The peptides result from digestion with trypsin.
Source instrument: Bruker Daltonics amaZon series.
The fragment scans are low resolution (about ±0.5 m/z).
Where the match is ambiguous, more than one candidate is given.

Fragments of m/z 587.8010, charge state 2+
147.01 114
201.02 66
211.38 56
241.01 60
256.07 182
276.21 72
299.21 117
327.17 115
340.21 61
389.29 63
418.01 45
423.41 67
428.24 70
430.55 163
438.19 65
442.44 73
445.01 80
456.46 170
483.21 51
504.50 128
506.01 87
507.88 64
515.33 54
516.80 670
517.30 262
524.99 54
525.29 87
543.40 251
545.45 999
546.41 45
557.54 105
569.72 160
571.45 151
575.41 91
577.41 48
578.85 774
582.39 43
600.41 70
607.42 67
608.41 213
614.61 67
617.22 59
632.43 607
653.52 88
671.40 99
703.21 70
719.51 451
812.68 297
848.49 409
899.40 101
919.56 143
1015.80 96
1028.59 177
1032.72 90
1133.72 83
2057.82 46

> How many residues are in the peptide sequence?
12 residues long.

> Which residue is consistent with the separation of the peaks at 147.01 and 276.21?
A residue mass of 129.04, that of glutamate (E), matches the observed gap of 129.20.

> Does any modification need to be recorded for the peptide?
None.

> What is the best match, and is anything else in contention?
- AALAESGADLEK (high, 99%)

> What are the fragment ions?
p-H2O²⁺ at 578.85; y10²⁺ at 516.80; y6 at 632.43; y7 at 719.51; y8 at 848.49; b6 at 543.40; b3 at 256.07; b11 at 1028.59; b5 at 456.46; y9 at 919.56; y4 at 504.50; a4 at 299.21; b4 at 327.17; y1 at 147.01; y5-H2O at 557.54; b10 at 899.40; b8 at 671.40; y5 at 575.41; y10 at 1032.72; b8-H2O at 653.52; b6-H2O at 525.29; y2 at 276.21; b7 at 600.41; a5 at 428.24; y6-H2O at 614.61; b5-H2O at 438.19; y10-H2O²⁺ at 507.88; y3 at 389.29; a6 at 515.33; b7-H2O at 582.39

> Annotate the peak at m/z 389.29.
That's y3 at m/z 389.29, in other words the last 3 residues (LEK), charge 1+.

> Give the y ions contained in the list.
y1, y2, y3, y4, y5, y6, y7, y8, y9 and y10.

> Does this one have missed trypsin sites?
No missed cleavages.

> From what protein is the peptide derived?
Elongation factor Ts (tsf, A0A975BBU8), residues 25 to 36.